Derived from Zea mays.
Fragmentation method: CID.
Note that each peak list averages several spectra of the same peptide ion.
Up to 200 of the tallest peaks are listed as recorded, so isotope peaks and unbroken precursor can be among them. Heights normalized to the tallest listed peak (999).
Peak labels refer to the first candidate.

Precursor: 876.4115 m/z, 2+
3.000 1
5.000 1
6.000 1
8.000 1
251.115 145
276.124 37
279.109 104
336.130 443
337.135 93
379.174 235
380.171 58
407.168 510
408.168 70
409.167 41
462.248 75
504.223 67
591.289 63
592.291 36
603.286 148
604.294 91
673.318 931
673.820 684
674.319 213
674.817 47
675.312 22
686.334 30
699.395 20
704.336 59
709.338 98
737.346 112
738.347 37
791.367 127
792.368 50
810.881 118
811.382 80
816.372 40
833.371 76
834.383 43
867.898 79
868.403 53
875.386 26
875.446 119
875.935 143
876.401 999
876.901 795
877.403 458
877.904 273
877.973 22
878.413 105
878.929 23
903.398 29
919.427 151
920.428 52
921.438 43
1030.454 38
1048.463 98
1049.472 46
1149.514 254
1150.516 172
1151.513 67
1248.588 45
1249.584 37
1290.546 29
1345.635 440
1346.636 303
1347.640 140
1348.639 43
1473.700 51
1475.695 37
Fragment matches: 251.12 a2+, 279.11 b2+, 336.13 b3+, 337.14 b3+ iso1, 379.17 a4+, 380.17 a4+ iso1, 407.17 b4+, 408.17 b4+ iso1, 409.17 b4+ iso2, 462.25 y4+, 504.22 b5+, 591.29 y5+, 592.29 y5+ iso1, 603.29 b6+, 604.29 b6+ iso1, 673.32 y12++, 673.82 y12++ iso1, 674.32 y12++ iso2, 674.82 y12++ iso3, 686.33 b7-H2O+, 704.34 b7+, 737.35 y14++, 791.37 y7+, 792.37 y7+ iso1, 810.88 y15++, 811.38 y15++ iso1, 833.37 b8+, 834.38 b8+ iso1, 867.90 parent-NH3++, 868.40 parent-NH3++ iso1, 876.40 parent++, 876.90 parent++ iso1, 877.40 parent++ iso2, 877.90 parent++ iso3, 919.43 y8+, 920.43 y8+ iso1, 921.44 y8+ iso2, 1030.45 y9-H2O+, 1048.46 y9+, 1049.47 y9+ iso1, 1149.51 y10+, 1150.52 y10+ iso1, 1151.51 y10+ iso2, 1248.59 y11+, 1249.58 y11+ iso1, 1290.55 b12+, 1345.64 y12+, 1346.64 y12+ iso1, 1347.64 y12+ iso2, 1348.64 y12+ iso3, 1473.70 y14+
Assignment: MFGAPVTEQEAEDLSK
Certainty: firm
Formula: C75H118N18O28S | Intensity explained: 93% | Backbone bonds with an ion: 11 of 15 | Order taken from the database: E10-A11, D13-K16